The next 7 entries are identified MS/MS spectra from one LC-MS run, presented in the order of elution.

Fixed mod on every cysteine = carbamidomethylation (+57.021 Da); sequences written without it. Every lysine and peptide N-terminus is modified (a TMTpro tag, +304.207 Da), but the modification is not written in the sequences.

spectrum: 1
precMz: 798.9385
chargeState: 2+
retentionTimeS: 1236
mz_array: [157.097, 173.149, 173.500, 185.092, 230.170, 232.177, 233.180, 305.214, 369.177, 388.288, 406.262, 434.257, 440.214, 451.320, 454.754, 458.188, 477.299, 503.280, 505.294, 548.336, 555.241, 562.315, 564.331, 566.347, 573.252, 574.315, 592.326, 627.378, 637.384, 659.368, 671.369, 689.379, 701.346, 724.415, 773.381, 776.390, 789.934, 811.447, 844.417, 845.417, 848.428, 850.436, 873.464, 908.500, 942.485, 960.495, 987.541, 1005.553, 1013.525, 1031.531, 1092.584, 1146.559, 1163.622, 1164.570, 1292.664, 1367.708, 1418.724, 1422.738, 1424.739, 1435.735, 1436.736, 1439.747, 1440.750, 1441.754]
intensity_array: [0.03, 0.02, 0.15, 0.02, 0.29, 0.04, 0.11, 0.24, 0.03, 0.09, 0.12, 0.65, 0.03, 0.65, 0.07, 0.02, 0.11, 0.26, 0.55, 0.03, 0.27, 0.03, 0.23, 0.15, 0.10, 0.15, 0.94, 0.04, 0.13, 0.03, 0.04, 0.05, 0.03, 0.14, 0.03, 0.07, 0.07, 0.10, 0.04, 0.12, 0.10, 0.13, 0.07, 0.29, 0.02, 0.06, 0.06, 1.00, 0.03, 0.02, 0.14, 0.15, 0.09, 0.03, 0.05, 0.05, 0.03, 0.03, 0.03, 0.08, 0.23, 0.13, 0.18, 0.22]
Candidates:
1. EASPPSSADK (almost certain)
Calculated monoisotopic mass: 1595.8652 Da
Observed mass: 1595.862 Da
Residues the ladder does not order: none
Interpreted peaks:
  157.097 int SP-CO
  185.092 int SP
  305.214 whole tag
  369.177 int SPPS
  406.262 a1
  434.257 b1
  440.214 int PPSSA
  451.320 y1
  454.754 y6^2
  458.188 int PSSAD
  477.299 a2
  503.280 y7^2
  505.294 b2
  548.336 y2-H2O
  555.241 int PPSSAD
  564.331 a3
  566.347 y2
  574.315 b3-H2O
  592.326 b3
  637.384 y3
  671.369 b4-H2O
  689.379 b4
  724.415 y4
  789.934 precursor-H2O^2
  811.447 y5
  873.464 b6
  908.500 y6
  942.485 b7-H2O
  960.495 b7
  987.541 y7-H2O
  1005.553 y7
  1013.525 b8-H2O
  1031.531 b8
  1092.584 y8
  1146.559 b9
  1163.622 y9

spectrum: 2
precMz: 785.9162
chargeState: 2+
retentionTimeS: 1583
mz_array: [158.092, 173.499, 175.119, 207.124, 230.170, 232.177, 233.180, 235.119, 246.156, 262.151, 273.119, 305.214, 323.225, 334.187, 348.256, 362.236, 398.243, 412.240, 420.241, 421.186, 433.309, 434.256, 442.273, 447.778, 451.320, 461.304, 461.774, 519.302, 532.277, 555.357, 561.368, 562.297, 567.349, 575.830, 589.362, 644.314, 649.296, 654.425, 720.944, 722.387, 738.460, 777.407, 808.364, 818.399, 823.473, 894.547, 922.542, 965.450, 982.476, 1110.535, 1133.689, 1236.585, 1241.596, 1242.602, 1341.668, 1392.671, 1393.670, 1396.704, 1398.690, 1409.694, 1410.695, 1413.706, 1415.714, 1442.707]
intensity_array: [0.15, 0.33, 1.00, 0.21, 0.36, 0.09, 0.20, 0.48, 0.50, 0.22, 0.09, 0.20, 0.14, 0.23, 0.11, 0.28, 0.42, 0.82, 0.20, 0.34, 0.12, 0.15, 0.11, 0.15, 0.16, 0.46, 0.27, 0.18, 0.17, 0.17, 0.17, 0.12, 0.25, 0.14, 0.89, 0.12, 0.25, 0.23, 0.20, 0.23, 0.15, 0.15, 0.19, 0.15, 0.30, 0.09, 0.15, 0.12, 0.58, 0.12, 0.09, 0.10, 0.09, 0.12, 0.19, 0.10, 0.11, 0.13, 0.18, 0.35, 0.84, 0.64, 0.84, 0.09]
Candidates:
1. GVQPHVVEMDR (almost certain)
Calculated monoisotopic mass: 1569.8258 Da
Observed mass: 1569.818 Da
Residues the ladder does not order: P4-H5, V7-E8, M9-D10
Interpreted peaks:
  158.092 y1-NH3
  175.119 y1
  273.119 y2-NH3
  305.214 whole tag
  334.187 int PHV
  362.236 b1
  412.240 b5^2
  421.186 y3
  433.309 a2
  461.304 b2
  461.774 b6^2
  561.368 a3
  562.297 int PHVVE
  575.830 b8^2
  589.362 b3
  649.296 y5
  777.407 precursor-NH3^2
  823.473 b5
  894.547 a6
  922.542 b6
  965.450 y8-NH3
  982.476 y8
  1110.535 y9

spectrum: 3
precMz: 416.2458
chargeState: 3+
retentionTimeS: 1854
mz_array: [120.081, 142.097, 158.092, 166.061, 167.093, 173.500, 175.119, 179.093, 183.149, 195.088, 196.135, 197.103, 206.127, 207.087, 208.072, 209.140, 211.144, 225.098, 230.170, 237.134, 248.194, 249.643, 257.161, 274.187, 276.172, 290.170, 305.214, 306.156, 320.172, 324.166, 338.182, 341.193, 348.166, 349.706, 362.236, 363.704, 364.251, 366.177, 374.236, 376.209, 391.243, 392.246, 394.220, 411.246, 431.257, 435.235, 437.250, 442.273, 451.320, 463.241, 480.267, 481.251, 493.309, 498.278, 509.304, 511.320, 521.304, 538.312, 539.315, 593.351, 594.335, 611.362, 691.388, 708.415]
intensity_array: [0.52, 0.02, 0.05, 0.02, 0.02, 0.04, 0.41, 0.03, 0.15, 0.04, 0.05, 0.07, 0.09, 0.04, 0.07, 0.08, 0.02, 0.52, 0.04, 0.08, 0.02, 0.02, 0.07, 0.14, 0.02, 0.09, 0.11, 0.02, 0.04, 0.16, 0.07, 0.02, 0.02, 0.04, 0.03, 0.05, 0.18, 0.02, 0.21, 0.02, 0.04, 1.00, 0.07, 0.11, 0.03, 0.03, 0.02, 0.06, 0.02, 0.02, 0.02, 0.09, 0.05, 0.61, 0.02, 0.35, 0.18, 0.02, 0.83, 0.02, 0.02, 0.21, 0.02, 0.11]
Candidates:
1. SFPISHVR (almost certain)
Calculated monoisotopic mass: 1245.7154 Da
Observed mass: 1245.716 Da
Residues the ladder does not order: none
Interpreted peaks:
  120.081 imm. F
  158.092 y1-NH3
  175.119 y1
  183.149 int PI-CO
  197.103 int SH-CO
  206.127 y3^2
  207.087 int SH-H2O
  209.140 int HV-CO
  211.144 int PI
  225.098 int SH
  237.134 int HV
  249.643 y4^2
  257.161 y2-NH3
  274.187 y2
  305.214 whole tag
  306.156 int SHV-H2O
  320.172 int ISH-H2O
  324.166 int SHV
  338.182 int ISH
  364.251 a1
  392.246 b1
  394.220 y3-NH3
  411.246 y3
  435.235 int PISH
  437.250 int ISHV
  480.267 y4-H2O
  481.251 y4-NH3
  498.278 y4
  511.320 a2
  521.304 b2-H2O
  539.315 b2
  593.351 y5-H2O
  594.335 y5-NH3
  611.362 y5
  691.388 y6-NH3
  708.415 y6

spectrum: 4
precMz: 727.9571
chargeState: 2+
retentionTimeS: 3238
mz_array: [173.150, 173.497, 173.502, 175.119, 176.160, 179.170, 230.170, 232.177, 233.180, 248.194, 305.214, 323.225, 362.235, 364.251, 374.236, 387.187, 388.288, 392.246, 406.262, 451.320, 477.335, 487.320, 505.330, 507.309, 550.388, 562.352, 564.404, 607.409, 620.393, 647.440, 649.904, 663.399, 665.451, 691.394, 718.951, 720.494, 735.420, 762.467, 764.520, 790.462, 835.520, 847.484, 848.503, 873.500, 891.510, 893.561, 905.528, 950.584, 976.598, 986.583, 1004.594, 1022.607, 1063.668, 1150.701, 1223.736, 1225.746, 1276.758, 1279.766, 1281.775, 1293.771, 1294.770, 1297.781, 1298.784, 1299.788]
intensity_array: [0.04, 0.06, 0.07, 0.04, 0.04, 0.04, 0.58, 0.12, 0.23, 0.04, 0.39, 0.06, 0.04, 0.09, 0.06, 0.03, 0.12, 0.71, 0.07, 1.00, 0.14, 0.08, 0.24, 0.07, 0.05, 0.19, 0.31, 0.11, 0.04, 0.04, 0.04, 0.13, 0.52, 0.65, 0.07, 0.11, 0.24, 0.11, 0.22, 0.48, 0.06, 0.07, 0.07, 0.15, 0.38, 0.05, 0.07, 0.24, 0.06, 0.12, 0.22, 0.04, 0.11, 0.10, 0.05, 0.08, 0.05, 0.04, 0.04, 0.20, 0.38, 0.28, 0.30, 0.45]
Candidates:
1. SIGEVTLK (almost certain)
Calculated monoisotopic mass: 1453.9001 Da
Observed mass: 1453.900 Da
Residues the ladder does not order: none
Interpreted peaks:
  305.214 whole tag
  364.251 a1
  387.187 int GEVT
  392.246 b1
  451.320 y1
  477.335 a2
  487.320 b2-H2O
  505.330 b2
  562.352 b3
  564.404 y2
  647.440 y3-H2O
  663.399 a4
  665.451 y3
  691.394 b4
  718.951 precursor-H2O^2
  762.467 a5
  764.520 y4
  790.462 b5
  873.500 b6-H2O
  891.510 b6
  893.561 y5
  950.584 y6
  976.598 a7
  986.583 b7-H2O
  1004.594 b7
  1063.668 y7

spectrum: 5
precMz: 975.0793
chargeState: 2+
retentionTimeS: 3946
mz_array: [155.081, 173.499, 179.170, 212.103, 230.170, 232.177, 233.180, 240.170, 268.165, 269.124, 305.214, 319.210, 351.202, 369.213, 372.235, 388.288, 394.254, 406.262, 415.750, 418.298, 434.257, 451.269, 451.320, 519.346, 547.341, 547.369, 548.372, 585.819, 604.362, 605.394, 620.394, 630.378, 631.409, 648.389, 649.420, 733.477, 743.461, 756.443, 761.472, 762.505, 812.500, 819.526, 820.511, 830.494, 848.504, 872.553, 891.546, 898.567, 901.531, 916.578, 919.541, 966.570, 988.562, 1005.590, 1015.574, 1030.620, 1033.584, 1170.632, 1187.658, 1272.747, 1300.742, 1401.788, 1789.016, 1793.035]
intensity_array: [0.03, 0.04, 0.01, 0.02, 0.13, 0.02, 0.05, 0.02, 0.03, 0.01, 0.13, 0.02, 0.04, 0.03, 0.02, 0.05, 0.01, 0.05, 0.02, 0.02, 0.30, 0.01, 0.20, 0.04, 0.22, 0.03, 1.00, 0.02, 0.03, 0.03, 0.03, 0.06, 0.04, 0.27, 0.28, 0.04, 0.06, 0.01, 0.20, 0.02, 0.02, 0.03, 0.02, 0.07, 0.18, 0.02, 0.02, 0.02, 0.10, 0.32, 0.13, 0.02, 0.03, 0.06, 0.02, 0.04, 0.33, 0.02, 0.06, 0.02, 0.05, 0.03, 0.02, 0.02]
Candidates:
1. ELTLSANPGITPK (almost certain)
Calculated monoisotopic mass: 1948.1490 Da
Observed mass: 1948.144 Da
Residues the ladder does not order: none
Interpreted peaks:
  155.081 int PG
  212.103 int NP
  268.165 int PGI
  269.124 int NPG
  305.214 whole tag
  369.213 int PGIT
  406.262 a1
  434.257 b1
  451.320 y1
  519.346 a2
  547.341 b2
  548.372 y2
  620.394 a3
  630.378 b3-H2O
  631.409 y3-H2O
  648.389 b3
  649.420 y3
  733.477 a4
  743.461 b4-H2O
  761.472 b4
  762.505 y4
  819.526 y5
  820.511 a5
  830.494 b5-H2O
  848.504 b5
  891.546 a6
  898.567 y6-H2O
  901.531 b6-H2O
  916.578 y6
  919.541 b6
  966.570 precursor-NH3^2
  1005.590 a7
  1015.574 b7-H2O
  1030.620 y7
  1033.584 b7
  1170.632 b9-NH3
  1187.658 b9
  1272.747 a10
  1300.742 b10
  1401.788 b11

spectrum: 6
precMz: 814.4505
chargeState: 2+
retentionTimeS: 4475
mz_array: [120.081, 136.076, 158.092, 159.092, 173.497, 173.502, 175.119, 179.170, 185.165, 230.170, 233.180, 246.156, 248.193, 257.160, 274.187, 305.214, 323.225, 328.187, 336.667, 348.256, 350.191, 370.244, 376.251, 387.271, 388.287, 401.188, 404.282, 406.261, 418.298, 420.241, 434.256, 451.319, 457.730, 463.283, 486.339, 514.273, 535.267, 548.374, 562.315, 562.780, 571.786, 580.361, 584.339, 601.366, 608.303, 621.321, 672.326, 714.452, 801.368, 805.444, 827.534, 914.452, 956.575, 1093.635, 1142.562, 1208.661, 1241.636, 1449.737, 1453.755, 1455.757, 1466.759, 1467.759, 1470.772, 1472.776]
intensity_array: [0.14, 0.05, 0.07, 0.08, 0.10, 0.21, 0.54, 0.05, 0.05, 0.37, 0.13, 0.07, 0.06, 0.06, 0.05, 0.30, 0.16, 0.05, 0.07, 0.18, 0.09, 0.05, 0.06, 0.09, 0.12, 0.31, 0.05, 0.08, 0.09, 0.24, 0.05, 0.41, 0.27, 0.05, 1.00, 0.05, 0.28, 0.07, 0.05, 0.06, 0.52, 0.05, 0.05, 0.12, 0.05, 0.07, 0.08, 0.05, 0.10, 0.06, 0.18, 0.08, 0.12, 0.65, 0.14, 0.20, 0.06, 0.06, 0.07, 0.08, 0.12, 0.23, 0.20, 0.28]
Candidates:
1. DDHELIDVLVR (almost certain)
Calculated monoisotopic mass: 1626.8902 Da
Observed mass: 1626.886 Da
Residues the ladder does not order: none
Interpreted peaks:
  158.092 y1-NH3
  175.119 y1
  257.160 y2-NH3
  274.187 y2
  305.214 whole tag
  328.187 int IDV
  370.244 y3-NH3
  387.271 y3
  420.241 b1
  457.730 b5^2
  486.339 y4
  514.273 b6^2
  535.267 b2
  562.780 b7-H2O^2
  571.786 b7^2
  584.339 y5-NH3
  601.366 y5
  621.321 b8^2
  672.326 b3
  714.452 y6
  801.368 b4
  805.444 precursor-H2O^2
  827.534 y7
  914.452 b5
  956.575 y8
  1093.635 y9
  1142.562 b7
  1208.661 y10
  1241.636 b8

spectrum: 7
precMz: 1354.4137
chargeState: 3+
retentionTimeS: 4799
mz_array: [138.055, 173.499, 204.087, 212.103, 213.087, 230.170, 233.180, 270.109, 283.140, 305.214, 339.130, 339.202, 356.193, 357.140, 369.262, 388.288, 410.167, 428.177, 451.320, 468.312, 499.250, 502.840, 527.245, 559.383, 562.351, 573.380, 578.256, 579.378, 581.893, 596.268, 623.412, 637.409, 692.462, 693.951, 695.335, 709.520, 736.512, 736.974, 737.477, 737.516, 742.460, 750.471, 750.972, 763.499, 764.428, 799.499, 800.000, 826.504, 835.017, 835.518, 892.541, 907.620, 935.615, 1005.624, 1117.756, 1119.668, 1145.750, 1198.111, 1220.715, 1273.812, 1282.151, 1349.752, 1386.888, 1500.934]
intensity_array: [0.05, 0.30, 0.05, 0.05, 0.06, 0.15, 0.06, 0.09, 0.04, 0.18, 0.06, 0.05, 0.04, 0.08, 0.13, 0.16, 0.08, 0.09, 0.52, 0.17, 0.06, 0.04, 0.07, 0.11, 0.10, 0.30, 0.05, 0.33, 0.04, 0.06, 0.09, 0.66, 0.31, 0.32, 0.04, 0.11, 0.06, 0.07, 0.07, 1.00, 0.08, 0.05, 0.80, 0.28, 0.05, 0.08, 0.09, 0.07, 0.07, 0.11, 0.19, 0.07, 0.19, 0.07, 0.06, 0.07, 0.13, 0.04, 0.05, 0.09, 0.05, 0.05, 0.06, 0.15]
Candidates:
1. KPTPIQLNPAPDGSAVNGTSSAETNLEALQK (almost certain)
Calculated monoisotopic mass: 4060.2262 Da
Observed mass: 4060.219 Da
Residues the ladder does not order: P2-T3, P4-I5, P11-A22
Interpreted peaks:
  212.103 int NP
  213.087 int PD
  270.109 int PDG
  283.140 int NPA
  305.214 whole tag
  339.202 int PIQ
  356.193 int QLN
  357.140 int PDGS
  369.262 b1^2
  428.177 int PDGSA
  451.320 y1
  468.312 b3^2
  527.245 int PDGSAV
  562.351 y2-NH3
  573.380 b5^2
  579.378 y2
  637.409 b6^2
  692.462 y3
  693.951 b7^2
  709.520 a1
  737.516 b1
  742.460 b8-NH3^2
  750.972 b8^2
  763.499 y4
  799.499 b9^2
  800.000 b9^2+i
  826.504 b10-NH3^2
  835.017 b10^2
  835.518 b10^2+i
  892.541 y5
  907.620 a3
  935.615 b3
  1005.624 y6
  1117.756 a5
  1119.668 y7
  1145.750 b5
  1220.715 y8
  1273.812 b6
  1349.752 y9
  1386.888 b7
  1500.934 b8

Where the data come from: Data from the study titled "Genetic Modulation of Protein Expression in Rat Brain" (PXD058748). Species: Rattus norvegicus. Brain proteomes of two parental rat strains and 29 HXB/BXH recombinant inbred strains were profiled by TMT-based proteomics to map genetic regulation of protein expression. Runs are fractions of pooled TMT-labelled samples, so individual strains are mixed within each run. Sample details: material: whole brain. The proteins underwent trypsin digestion. Mass spectrometer: Orbitrap Fusion. Fragmentation method: HCD.